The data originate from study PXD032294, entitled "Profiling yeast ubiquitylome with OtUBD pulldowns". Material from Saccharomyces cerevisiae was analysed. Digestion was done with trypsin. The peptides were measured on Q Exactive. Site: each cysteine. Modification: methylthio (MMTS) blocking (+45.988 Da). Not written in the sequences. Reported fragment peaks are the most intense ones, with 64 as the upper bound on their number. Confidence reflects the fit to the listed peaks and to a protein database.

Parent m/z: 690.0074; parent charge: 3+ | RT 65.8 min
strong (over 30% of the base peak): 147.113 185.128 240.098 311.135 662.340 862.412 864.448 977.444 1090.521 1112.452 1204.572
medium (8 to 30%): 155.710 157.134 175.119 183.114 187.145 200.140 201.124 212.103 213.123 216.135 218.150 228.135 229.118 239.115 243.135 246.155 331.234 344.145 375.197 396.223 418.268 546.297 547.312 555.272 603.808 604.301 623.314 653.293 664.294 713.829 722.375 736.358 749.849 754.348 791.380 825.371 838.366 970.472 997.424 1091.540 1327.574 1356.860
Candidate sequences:
1. KTVDEYKNLDAEDESLAK, 99%
Mods: none | Monoisotopic mass: 2067.0008 Da | Error: -0.2 ppm | Share of listed intensity explained: 56% | Bonds covered: 13 of 17 | Protein match: Rho GDP-dissociation inhibitor (RDI1, Q12434) | Taxon: Saccharomyces cerevisiae | Neutral mass: 2067.000 Da
Ions assigned:
| m/z | ion |
|---|---|
| 147.113 | y1 |
| 218.150 | y2 |
| 331.234 | y3 |
| 418.268 | y4 |
| 547.312 | y5 |
| 662.340 | y6 |
| 791.380 | y7 |
| 862.412 | y8 |
| 977.444 | y9 |
| 1090.521 | y10 |
| 1204.572 | y11 |
| 970.472 | y17²⁺ |
| 736.358 | b6 |
| 864.448 | b7 |
| 546.297 | b9²⁺ |
| 603.808 | b10²⁺ |
| 200.140 | y2-H2O |
| 201.124 | y2-NH3 |
| 213.123 | b2-NH3 |
| 555.272 | b5-H2O |
| 157.134 | internal LA-CO |
| 185.128 | internal LA |
| 228.135 | internal NL |
| 229.118 | internal LD |
| 344.145 | internal VDE |